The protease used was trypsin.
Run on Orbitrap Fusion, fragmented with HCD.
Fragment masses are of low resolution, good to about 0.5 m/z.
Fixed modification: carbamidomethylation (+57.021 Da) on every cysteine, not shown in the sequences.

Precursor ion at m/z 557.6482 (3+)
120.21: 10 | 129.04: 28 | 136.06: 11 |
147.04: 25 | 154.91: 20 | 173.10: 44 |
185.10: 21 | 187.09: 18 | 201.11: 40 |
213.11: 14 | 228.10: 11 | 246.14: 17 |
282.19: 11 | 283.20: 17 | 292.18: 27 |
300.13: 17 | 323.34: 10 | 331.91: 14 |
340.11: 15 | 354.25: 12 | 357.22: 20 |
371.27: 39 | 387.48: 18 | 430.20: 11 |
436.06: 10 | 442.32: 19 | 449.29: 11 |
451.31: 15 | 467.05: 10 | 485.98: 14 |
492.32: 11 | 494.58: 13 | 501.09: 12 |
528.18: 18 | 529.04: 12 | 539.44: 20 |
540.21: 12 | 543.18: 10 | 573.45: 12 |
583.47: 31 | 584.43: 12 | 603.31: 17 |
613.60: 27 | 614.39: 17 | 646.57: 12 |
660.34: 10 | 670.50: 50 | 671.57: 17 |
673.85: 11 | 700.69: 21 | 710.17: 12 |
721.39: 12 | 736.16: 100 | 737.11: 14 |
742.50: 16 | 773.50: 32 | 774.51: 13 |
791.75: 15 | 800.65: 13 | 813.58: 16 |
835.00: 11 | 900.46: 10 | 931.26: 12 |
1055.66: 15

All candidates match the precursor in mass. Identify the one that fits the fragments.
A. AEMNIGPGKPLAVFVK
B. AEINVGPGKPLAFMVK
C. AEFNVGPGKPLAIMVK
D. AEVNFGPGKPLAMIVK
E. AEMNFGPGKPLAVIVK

A

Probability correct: 99%
Annotated peaks: 147.04 is y1, 246.14 is y2, 492.32 is y4, 282.19 is y5^2, 773.50 is y7, 387.48 is y7^2, 451.31 is y8^2, 1055.66 is y10, 613.60 is y12^2, 670.50 is y13^2, 736.16 is y14^2, 800.65 is y15^2, 201.11 is b2, 331.91 is b3, 129.04 is y1-H2O, 228.10 is y2-H2O, 173.10 is a2, 120.21 is imm. F, 774.51 is y7+i